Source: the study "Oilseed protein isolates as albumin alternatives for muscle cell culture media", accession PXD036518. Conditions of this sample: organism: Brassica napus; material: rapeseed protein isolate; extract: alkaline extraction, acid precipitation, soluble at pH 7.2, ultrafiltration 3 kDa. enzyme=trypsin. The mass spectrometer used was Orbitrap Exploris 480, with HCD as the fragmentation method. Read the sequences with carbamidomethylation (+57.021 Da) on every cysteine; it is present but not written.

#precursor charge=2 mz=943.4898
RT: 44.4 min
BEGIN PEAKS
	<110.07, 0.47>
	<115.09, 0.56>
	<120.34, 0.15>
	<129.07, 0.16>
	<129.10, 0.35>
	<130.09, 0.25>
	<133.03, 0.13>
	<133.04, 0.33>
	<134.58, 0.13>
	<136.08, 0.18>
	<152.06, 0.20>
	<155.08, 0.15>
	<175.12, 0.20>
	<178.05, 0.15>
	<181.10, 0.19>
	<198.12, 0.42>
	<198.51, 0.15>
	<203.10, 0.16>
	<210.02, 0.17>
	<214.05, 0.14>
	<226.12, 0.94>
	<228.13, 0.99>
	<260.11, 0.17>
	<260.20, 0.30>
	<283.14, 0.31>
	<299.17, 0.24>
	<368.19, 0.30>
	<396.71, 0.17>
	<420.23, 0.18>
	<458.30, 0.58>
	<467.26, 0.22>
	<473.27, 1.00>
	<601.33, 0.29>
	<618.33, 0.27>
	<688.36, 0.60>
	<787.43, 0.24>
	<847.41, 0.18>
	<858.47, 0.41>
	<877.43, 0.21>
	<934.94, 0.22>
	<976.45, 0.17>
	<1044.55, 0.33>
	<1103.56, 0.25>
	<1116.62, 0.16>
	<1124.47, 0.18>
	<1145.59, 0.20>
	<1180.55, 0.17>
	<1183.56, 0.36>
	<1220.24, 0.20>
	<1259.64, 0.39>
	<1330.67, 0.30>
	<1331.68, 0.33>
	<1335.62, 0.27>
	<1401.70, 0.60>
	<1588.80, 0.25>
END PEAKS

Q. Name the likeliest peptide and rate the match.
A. VQASVAANTWAVSGAPQTK
Estimated probability: 0.99

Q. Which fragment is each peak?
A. 129.10 y1-H2O; 130.09 y1-NH3; 226.12 internal-GAP; 228.13 b2; 299.17 b3; 368.19 b4-H2O; 467.26 b5-H2O; 473.27 y4; 601.33 y6; 688.36 y7; 787.43 y8; 858.47 y9; 1044.55 y10; 1145.59 y11; 1259.64 y12; 1330.67 y13; 1331.68 y13 13C; 1401.70 y14

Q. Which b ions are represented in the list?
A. b2 and b3.

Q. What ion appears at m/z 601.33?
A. m/z 601.33 is due to y6, that is, the last 6 residues (GAPQTK), charge 1+.

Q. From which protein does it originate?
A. Nascent polypeptide-associated complex subunit beta (DARMORV10_A07P29880.1, A0A816YXA5, Brassica napus), residues 73 to 91 (not unique: other genes encoding it, 1).